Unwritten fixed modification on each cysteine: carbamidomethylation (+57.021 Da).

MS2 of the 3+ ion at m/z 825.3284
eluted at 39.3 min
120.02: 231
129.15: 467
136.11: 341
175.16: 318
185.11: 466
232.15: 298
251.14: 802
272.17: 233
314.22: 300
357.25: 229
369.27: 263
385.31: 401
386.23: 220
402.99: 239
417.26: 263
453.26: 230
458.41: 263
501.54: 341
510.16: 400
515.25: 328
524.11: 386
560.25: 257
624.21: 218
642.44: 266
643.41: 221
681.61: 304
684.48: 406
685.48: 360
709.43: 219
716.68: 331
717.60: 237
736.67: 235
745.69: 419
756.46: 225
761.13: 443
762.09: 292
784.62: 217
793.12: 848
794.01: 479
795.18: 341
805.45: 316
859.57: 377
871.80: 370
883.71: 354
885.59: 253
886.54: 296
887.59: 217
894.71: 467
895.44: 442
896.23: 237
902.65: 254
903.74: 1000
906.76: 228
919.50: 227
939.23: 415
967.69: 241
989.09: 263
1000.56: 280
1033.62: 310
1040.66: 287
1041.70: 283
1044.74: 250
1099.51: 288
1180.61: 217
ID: DYSDEVHCGACFNNYCLHGR
ID confidence: 0.90
Other possibilities: none in contention
PTMs: only the fixed ones
Theoretical neutral mass: 2472.9634 Da
Error: -0.0 ppm
Bonds covered: 9 of 19
Taxon: Exaiptasia diaphana
Precursor neutral mass: 2472.963 Da
Fragment assignments: a2 at 251.14, y3^2 at 185.11, y14^2 at 883.71, immonium Y at 136.11, y1 at 175.16, y6 at 805.45, y8 at 1033.62, y2 at 232.15, y5 at 642.44, y3 at 369.27, immonium F at 120.02, a4 at 453.26, y7 at 919.50, b6 at 709.43, y5-18 at 624.21, y9 at 1180.61

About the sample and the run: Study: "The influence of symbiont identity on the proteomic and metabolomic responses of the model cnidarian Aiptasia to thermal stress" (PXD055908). Species sampled: Exaiptasia diaphana. The study asks how the identity of the dinoflagellate symbiont (native Breviolum minutum versus non-native Symbiodinium microadriaticum or Durusdinium trenchii) shapes the host proteome and metabolome response of the anemone Aiptasia to heat stress. Inoculated anemones were kept at control temperature or ramped to 32 °C, with 5 replicate jars per symbiont and temperature, and the host fraction was analysed. Sample details: material: host tissue fraction (symbionts removed). Proteins were digested with trypsin. MS2 spectra: HCD, acquired on Orbitrap Fusion Lumos. Fragment masses are of low resolution, good to about 0.5 m/z.